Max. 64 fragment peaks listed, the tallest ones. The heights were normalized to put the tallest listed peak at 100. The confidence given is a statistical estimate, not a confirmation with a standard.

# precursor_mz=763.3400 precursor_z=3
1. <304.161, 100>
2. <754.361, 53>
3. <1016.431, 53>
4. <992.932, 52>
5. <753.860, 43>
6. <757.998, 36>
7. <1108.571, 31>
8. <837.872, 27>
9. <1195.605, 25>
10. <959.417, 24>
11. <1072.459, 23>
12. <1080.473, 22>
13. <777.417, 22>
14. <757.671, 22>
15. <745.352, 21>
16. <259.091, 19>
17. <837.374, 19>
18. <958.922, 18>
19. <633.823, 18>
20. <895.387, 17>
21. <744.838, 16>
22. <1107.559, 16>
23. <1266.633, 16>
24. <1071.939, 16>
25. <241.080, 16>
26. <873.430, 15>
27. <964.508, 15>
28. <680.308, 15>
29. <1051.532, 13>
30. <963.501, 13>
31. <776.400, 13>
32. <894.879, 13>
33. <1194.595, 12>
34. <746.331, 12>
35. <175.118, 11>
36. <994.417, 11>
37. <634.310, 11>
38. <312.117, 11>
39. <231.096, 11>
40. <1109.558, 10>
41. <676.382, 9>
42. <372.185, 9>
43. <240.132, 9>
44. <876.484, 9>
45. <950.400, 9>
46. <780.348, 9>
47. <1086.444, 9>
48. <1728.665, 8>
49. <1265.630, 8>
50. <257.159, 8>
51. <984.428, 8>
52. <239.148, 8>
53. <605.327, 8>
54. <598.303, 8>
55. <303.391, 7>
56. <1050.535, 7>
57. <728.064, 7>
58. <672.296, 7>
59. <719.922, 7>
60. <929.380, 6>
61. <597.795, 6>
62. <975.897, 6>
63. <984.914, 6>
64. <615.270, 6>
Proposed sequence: KQDQDNAEANEEQVGRGDER 0.99
Modifications: none; Molecular formula: C88H142N32O40; Precursor error: -3.5 ppm; Intensity explained: 46%; Backbone bonds with an ion: 10 of 19; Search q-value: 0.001
Annotation: 304.161 -> y2, 1016.431 -> y18^2, 992.932 -> b18^2, 837.872 -> y15^2 13C, 959.417 -> y17^2 13C, 1080.473 -> y19^2, 757.671 -> p-NH3^3, 837.374 -> y15^2, 958.922 -> y17^2, 895.387 -> y16^2 13C, 744.838 -> y13^2, 1071.939 -> y19-NH3^2, 680.308 -> y12^2, 894.879 -> y16^2, 175.118 -> y1, 372.185 -> b3, 240.132 -> b2-NH3, 950.400 -> y17-NH3^2, 780.348 -> y14^2, 257.159 -> b2, 984.428 -> b18-NH3^2, 239.148 -> b2-H2O, 672.296 -> y6-NH3, 929.380 -> b8, 615.270 -> b5

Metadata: Enzyme used for proteolysis: trypsin. Note that the data were acquired on Orbitrap Fusion with HCD fragmentation.